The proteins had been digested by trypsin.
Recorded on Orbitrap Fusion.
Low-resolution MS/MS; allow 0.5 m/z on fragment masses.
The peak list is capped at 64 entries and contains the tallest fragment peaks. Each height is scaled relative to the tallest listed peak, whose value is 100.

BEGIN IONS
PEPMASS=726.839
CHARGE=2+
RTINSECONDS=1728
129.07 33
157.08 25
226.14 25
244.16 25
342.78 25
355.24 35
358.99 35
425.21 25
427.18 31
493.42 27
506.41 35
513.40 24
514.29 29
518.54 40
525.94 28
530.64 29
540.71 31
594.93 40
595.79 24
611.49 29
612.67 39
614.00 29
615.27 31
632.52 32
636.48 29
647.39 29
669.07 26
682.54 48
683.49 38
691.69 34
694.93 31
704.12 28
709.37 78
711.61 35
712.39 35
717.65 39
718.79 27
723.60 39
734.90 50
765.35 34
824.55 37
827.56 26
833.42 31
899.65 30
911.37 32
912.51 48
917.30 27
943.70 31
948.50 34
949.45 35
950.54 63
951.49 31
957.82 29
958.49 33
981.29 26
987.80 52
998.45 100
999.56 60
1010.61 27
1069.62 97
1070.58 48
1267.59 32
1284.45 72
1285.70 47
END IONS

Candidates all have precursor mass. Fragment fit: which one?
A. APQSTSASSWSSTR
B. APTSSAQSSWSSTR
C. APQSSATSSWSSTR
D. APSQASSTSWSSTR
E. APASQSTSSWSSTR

APSQASSTSWSSTR, candidate D.

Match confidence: 0.99
Interpreted peaks: y1-H2O 157.08; a6 514.29; b7-H2O 611.49; y5 636.48; y13(2+) 691.69; prec-H2O(2+) 717.65; y6 723.60; y7 824.55; y8 911.37; y9 998.45; y9 isotope 999.56; y10 1069.62; y10 isotope 1070.58; y12 1284.45